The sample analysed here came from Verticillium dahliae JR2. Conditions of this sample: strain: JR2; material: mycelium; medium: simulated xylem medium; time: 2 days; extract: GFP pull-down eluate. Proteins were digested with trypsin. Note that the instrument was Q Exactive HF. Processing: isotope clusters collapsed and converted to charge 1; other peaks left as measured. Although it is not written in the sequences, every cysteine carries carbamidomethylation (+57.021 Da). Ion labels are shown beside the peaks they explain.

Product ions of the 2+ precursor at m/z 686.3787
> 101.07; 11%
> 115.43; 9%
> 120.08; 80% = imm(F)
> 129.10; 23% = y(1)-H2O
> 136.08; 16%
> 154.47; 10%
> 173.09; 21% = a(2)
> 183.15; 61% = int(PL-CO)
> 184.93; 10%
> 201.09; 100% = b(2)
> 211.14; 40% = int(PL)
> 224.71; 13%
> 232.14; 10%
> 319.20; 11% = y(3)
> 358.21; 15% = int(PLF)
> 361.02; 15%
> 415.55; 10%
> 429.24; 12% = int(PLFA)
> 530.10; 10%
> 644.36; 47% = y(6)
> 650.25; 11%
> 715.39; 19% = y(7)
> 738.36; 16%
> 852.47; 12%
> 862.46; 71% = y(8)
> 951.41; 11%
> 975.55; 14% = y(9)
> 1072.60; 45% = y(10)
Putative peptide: AEVPLFAPIDTAK (prob. 99%)
Modifications: none; Formula: C64H102N14O19; Calculated mass: 1370.7446 Da; Mass error: -1.3 ppm; Neutral mass: 1370.743 Da